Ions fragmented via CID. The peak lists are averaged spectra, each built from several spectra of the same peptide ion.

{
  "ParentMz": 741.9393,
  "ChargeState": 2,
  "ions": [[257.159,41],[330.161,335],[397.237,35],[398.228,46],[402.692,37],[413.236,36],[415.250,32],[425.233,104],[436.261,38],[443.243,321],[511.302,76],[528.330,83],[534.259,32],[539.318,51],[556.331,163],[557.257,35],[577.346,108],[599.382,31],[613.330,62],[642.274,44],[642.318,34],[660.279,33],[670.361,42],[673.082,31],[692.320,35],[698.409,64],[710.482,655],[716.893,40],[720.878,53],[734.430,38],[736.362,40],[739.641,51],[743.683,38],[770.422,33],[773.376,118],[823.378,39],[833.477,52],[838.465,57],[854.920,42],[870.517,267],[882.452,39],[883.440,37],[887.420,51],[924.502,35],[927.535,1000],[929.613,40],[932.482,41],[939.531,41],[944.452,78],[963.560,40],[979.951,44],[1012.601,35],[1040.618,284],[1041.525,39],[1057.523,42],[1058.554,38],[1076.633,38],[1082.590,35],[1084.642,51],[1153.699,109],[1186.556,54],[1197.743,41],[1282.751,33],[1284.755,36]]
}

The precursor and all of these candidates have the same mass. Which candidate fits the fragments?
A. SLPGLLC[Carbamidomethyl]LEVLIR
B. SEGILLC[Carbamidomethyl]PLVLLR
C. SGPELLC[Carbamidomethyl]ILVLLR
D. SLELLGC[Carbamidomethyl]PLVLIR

Answer: D, SLELLGC[Carbamidomethyl]PLVLIR. Ion matches (b and y): 3 for A, 5 for B, 2 for C and 13 for D.

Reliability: 99%
Interpreted peaks: 710.482 is y6; 870.517 is y7; 927.535 is y8; 1040.618 is y9; 1153.699 is y10; 577.346 is y10^2; 1282.751 is y11; 698.409 is y12^2; 330.161 is b3; 443.243 is b4; 556.331 is b5; 613.330 is b6; 773.376 is b7; 1082.590 is b10; 425.233 is b4-H2O; 415.250 is a4; 528.330 is a5; 413.236 is internal-ELLG